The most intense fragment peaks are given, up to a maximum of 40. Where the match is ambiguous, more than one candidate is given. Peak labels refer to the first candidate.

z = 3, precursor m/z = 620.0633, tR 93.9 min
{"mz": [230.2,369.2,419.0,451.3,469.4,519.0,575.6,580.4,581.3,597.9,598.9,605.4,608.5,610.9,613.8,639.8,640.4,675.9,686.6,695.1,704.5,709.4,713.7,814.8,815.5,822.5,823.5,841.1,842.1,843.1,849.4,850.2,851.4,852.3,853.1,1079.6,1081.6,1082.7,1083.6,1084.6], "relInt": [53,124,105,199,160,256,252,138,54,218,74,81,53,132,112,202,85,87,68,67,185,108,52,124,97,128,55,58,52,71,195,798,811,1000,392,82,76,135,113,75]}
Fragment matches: 451.3 [y1], 580.4 [y2], 709.4 [y3], 822.5 [y4], 369.2 [b1++], 419.0 [b2++], 469.4 [b3++], 519.0 [b4++], 575.6 [b5++], 639.8 [b6++], 704.5 [b7++], 581.3 [y2 M+1], 823.5 [y4 M+1]
Assignment: (+304.21)-K(+304.21)VTVLEEK(+304.21)
How sure: 0.99
Elemental formula: C66[13C]21H151N13[15N]6O23
Monoisotopic mass: 1857.1757 Da
Precursor error: -4.1 ppm
Matched intensity: 28%
Cleavages seen: 7 of 7
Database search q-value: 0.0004
Taxon: Homo sapiens
Observed mass: 1857.168 Da

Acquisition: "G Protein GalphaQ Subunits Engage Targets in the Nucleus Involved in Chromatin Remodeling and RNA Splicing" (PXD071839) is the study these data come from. Species of origin: Homo sapiens. Conditions of this sample: strain: HEK293A; material: cells; extract: streptavidin pulldown of biotinylated proteins; multiplexed conditions: Galphaq(Q209L)-TurboID, Galphaq(wild type)-TurboID, TurboID-CaaX control. Digestion enzyme: trypsin. Fragmentation by CID; spectra measured on Orbitrap Fusion. Fragment tolerance: 0.5 m/z.